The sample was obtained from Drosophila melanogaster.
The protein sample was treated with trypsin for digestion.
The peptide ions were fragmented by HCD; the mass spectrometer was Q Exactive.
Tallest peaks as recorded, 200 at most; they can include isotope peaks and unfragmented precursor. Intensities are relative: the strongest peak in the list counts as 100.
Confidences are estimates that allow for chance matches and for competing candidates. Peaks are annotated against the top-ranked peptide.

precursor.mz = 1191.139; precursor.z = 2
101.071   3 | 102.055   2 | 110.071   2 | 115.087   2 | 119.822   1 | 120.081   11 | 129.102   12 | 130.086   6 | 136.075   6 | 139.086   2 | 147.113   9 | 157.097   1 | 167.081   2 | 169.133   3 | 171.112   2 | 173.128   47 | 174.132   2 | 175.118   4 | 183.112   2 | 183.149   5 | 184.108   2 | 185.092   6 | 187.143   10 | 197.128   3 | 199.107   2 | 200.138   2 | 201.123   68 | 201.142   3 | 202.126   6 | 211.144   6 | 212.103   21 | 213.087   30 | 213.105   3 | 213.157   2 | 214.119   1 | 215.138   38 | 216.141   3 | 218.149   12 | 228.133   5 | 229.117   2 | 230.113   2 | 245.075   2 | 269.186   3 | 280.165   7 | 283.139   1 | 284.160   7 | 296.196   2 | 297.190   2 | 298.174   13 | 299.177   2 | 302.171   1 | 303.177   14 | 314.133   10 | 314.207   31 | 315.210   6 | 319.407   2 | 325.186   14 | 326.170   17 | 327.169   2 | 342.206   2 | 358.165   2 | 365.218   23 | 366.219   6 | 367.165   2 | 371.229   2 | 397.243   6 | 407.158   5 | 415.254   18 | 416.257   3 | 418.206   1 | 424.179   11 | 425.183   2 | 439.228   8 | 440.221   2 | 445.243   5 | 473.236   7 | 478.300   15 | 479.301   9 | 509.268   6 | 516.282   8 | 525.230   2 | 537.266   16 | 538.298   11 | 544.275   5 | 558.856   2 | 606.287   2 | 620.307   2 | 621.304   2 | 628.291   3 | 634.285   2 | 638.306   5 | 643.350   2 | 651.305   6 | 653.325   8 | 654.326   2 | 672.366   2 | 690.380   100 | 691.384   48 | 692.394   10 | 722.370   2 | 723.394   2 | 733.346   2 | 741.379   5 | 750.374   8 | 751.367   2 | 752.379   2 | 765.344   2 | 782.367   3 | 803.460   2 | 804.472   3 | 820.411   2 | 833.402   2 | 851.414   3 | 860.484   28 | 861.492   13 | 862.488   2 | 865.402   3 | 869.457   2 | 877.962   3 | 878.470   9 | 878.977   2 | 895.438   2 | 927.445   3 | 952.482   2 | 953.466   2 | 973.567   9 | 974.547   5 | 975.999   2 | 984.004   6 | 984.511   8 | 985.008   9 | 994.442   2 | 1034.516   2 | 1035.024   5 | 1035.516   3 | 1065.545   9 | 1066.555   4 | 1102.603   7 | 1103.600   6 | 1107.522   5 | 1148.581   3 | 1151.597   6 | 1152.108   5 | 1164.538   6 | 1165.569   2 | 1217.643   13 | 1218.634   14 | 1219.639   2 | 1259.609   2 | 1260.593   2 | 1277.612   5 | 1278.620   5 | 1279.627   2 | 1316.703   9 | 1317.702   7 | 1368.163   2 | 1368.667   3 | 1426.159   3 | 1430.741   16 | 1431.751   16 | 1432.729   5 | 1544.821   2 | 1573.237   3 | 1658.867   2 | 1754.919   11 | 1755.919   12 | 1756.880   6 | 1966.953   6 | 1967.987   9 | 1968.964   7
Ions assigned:
mz,ion
102.055,E immonium
120.081,F immonium
129.102,y(1)-H2O
130.086,y(1)-NH3
147.113,y(1)
171.112,internal IG
173.128,a(2)
174.132,a(2) isotope
183.112,b(2)-H2O
183.149,internal IP-CO
184.108,internal PN-CO
185.092,internal PD-CO
187.143,internal IT-CO
197.128,internal IT-H2O
199.107,internal TP
200.138,y(2)-H2O
201.123,b(2)
202.126,b(2) isotope
211.144,internal IP
212.103,internal PN
213.087,internal PD
213.105,internal PN isotope
213.157,internal VI
214.119,internal NV
215.138,internal IT
216.141,internal IT isotope
218.149,y(2)
228.133,internal NI
229.117,internal DI
245.075,internal DE
296.196,b(3)-H2O
314.133,internal TPD
314.207,b(3)
315.210,b(3) isotope
325.186,internal PNI
326.170,internal IPD
365.218,y(3)
366.219,y(3) isotope
397.243,b(4)-H2O
415.254,b(4)
416.257,b(4) isotope
424.179,internal PDPN
425.183,internal PDPN isotope
439.228,internal PNIN
473.236,internal PDIF
478.300,y(4)
479.301,y(4) isotope
537.266,internal PDPNI
538.298,internal PNINV
544.275,internal PDIFA
651.305,internal PDPNIN
653.325,internal PNINVD
654.326,internal PNINVD isotope
672.366,y(6)-H2O
690.380,y(6)
691.384,y(6) isotope
803.460,y(7)
820.411,b(8)-H2O
860.484,y(8)
861.492,y(8) isotope
869.457,y(16)-NH3 2+
877.962,y(16) 2+
973.567,y(9)
984.004,y(18) 2+
984.511,y(18) 2+ isotope
985.008,y(18) 2+ 2nd isotope
1065.545,b(10)
1066.555,b(10) isotope
1102.603,y(10)
1103.600,y(10) isotope
1217.643,y(11)
1316.703,y(12)
1317.702,y(12) isotope
1430.741,y(13)
1431.751,y(13) isotope
1754.919,y(16)
1755.919,y(16) isotope
Likeliest peptide: TVITPDPNINVDEIGIPDIFAK
P(correct): 99%
PTMs: none | Chemical formula: C108H173N25O35 | Matched intensity: 73% | Bonds covered: 16 of 21 | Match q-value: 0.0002 | From protein: DNA-directed RNA polymerase I subunit RPA1 (RpI1, P91875) | Protein positions: 425-446 | Observed mass: 2380.263 Da